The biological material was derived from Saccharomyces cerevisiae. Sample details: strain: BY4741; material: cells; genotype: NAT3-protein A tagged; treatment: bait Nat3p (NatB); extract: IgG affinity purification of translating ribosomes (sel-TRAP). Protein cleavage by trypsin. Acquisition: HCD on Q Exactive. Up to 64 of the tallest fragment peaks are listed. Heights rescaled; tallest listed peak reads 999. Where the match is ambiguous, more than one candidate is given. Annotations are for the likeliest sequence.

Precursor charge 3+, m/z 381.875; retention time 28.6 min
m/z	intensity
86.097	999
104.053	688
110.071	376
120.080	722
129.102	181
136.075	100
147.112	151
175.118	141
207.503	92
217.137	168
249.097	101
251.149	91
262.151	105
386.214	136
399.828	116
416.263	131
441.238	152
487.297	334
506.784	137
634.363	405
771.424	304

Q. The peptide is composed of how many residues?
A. It has 9 residues.

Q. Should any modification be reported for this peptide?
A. Nope.

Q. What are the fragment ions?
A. 86.10 imm L/I | 104.05 imm M | 110.07 imm H | 120.08 imm F | 175.12 y1 | 217.14 a2 | 386.21 y6(2+) | 416.26 y3 | 487.30 y4 | 506.78 y8(2+) | 634.36 y5 | 771.42 y6

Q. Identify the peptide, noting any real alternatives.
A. MLQHFAIQR - 99%

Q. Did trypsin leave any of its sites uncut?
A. Zero missed sites.

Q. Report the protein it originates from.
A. Helicase SEN1 (SEN1, Q00416), residues 131 to 139.

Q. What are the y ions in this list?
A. y1, y3, y4, y5, y6 and y8.